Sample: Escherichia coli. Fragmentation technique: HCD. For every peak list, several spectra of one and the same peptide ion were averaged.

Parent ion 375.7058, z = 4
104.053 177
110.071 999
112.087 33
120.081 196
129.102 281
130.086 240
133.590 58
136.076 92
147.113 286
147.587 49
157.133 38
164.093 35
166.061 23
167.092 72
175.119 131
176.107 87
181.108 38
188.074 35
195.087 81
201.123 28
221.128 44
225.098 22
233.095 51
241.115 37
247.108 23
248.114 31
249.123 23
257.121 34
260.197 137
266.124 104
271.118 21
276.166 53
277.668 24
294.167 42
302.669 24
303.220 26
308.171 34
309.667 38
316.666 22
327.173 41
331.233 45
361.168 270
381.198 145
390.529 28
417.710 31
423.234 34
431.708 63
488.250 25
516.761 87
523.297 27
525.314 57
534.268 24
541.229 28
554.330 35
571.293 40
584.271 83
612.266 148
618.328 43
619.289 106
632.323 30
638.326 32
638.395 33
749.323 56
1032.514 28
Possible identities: {"RHSC[+57.0215]AHLLGHAIK": "99%"}
Modified residues: carbamidomethylation on C4; Elemental formula: C64H106N24O16S; Monoisotopic mass: 1498.7939 Da; Bond coverage: 11 of 12; Order taken from the database: R1-H2
Identified fragments: 147.113: y1; 260.197: y2; 331.233: y3; 525.314: y5; 638.395: y6; 294.167: b2; 147.587: b2^2; 381.198: b3; 541.229: b4; 271.118: b4^2; 612.266: b5; 749.323: b6; 431.708: b7^2; 488.250: b8^2; 1032.514: b9; 516.761: b9^2; 390.529: b10^3; 129.102: y1-H2O; 130.086: y1-NH3; 584.271: a5; 167.092: int(GH-CO); 195.087: int(GH); 225.098: int(HS); 266.124: int(GHA); 308.171: int(LGH); 110.071: imm. H; 112.087: imm. R-NH3